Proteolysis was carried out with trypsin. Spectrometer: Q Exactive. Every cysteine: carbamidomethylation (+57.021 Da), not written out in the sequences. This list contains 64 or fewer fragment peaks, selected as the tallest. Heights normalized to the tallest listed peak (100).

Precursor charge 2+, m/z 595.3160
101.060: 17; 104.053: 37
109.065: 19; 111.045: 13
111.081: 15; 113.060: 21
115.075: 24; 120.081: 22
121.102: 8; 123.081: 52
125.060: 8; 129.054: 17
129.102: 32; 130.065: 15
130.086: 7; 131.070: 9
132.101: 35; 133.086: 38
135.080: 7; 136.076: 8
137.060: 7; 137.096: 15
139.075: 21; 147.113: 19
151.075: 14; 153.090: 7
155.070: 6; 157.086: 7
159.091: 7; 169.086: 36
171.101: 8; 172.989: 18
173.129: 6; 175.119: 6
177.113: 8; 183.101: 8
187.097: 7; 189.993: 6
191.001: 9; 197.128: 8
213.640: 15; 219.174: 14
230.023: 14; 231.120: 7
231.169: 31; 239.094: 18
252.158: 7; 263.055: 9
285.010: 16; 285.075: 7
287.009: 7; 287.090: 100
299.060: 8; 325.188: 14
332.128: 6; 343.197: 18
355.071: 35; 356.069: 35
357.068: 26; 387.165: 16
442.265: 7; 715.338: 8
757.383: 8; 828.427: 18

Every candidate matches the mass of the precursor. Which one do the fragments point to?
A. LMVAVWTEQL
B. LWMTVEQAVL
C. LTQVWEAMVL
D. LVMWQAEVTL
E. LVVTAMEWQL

Option: C; peptide: LTQVWEAMVL. Matches (b and y ions) = 1 for A, 2 for B, 6 for C, 1 for D and 1 for E.

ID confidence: near certain
Ion assignments: y1 = 132.101; y2 = 231.169; b3 = 343.197; b4 = 442.265; b6 = 757.383; b7 = 828.427; b2-H2O = 197.128; b3-H2O = 325.188; imm(M) = 104.053; imm(W) = 159.091